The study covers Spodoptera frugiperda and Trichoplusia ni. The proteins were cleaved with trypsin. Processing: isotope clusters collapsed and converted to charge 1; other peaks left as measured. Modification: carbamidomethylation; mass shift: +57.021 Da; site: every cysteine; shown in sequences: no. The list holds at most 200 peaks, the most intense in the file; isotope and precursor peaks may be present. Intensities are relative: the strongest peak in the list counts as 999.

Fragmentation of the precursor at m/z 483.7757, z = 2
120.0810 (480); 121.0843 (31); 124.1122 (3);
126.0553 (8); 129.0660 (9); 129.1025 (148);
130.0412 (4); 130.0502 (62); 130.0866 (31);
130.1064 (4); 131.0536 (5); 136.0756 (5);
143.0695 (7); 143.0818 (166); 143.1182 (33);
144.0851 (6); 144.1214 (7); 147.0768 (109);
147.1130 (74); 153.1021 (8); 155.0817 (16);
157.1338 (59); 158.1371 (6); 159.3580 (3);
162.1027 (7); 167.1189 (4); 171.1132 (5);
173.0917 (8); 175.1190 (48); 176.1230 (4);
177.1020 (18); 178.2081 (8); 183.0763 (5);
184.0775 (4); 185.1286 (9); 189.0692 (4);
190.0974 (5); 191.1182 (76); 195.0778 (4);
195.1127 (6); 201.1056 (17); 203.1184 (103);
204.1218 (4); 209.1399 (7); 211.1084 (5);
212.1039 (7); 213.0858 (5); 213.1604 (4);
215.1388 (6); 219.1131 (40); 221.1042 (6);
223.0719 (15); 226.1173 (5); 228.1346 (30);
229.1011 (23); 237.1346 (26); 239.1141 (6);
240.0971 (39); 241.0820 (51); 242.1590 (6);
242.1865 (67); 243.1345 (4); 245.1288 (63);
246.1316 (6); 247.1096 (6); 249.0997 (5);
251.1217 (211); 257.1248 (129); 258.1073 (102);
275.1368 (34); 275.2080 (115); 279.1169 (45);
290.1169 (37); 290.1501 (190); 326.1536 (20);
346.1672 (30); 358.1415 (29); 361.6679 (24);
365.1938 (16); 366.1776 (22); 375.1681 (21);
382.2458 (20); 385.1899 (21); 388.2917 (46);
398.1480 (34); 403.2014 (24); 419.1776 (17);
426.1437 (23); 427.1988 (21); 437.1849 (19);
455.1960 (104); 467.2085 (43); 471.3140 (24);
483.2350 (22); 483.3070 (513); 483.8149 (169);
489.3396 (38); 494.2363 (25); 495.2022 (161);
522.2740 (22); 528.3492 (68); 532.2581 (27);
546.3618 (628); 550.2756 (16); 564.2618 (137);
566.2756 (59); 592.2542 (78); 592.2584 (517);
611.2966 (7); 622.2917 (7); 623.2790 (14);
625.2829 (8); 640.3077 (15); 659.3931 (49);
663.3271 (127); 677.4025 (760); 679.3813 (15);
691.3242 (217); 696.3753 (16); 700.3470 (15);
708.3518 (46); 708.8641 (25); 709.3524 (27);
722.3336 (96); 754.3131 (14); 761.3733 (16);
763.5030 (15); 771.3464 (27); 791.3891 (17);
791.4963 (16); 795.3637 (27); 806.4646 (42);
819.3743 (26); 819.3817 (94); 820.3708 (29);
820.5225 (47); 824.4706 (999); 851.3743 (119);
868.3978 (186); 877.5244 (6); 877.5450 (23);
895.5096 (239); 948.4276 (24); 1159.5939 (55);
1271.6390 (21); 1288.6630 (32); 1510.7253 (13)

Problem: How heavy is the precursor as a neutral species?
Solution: Subtract 1.00728 from the m/z and multiply the result by 2: 965.537 Da.

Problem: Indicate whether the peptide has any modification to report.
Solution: Nope.

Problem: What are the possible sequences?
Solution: AAFMGTLKK (prob. 99%)

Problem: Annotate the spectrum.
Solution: 147.11 is y1 | 275.21 is y2 | 388.29 is y3 | 489.34 is y4 | 546.36 is y5 | 677.40 is y6 | 824.47 is y7 | 895.51 is y8 | 143.08 is b2 | 290.15 is b3 | 129.10 is y1-H2O | 130.09 is y1-NH3 | 528.35 is y5-H2O | 659.39 is y6-H2O | 806.46 is y7-H2O | 189.07 is internal MG | 191.12 is internal AF-CO | 215.14 is internal TL | 219.11 is internal AF | 242.19 is internal LK | 251.12 is internal FM-CO | 279.12 is internal FM | 290.12 is internal MGT | 403.20 is internal MGTL | 437.18 is internal FMGT | 120.08 is imm. F | 121.08 is imm. F iso1 | 144.09 is b2 iso1

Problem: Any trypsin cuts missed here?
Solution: Missed after K8; count 1.